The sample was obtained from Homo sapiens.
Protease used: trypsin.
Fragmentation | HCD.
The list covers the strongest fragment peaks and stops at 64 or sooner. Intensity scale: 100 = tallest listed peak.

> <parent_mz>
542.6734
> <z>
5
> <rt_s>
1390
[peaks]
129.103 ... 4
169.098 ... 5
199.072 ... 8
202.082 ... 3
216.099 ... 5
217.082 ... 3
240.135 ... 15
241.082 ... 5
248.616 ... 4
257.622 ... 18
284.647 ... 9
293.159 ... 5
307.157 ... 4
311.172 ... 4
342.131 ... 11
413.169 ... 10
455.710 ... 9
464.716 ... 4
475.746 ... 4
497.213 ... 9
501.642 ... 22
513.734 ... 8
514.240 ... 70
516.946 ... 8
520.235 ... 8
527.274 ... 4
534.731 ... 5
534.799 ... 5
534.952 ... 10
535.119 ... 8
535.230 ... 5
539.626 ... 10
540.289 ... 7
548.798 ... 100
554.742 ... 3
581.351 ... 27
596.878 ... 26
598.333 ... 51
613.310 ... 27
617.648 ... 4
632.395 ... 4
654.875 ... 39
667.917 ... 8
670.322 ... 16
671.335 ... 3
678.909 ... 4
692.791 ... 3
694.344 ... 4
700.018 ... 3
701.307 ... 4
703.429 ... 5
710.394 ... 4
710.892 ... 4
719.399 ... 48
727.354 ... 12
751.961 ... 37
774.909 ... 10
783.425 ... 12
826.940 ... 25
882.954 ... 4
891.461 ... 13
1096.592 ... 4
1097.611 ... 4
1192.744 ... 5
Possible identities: {"QRNDVGGGGSESQELVPRPGGNNKEK": 0.90}
Elemental formula: C109H181N39O42
Calculated monoisotopic mass: 2708.3226 Da
Share of listed intensity explained: 65%
Protein: Smad nuclear-interacting protein 1 (SNIP1, Q8TAD8)
Protein positions: 191-216
Species: Homo sapiens
Observed mass: 2708.331 Da
Annotation: [(548.798, "y10 2+"), (514.240, "b4"), (598.333, "y11 2+"), (719.399, "y13 2+"), (654.875, "y12 2+"), (613.310, "b5"), (826.940, "y15 2+"), (257.622, "b4 2+"), (670.322, "b6"), (891.461, "y16 2+"), (783.425, "y14 2+"), (727.354, "b7"), (774.909, "y14-NH3 2+"), (497.213, "b4-NH3"), (455.710, "b10-H2O 2+"), (520.235, "b11-H2O 2+"), (199.072, "SE-H2O internal"), (540.289, "y10-NH3 2+"), (216.099, "SQ internal"), (464.716, "b10 2+"), (129.103, "y1-H2O"), (710.892, "y13-NH3 2+"), (1096.592, "y10"), (248.616, "b4-H2O 2+"), (701.307, "b14 2+"), (307.157, "b5 2+"), (882.954, "y16-NH3 2+"), (710.394, "y13-H2O 2+"), (202.082, "GGS internal"), (692.791, "b14-NH3 2+"), (217.082, "SE internal")]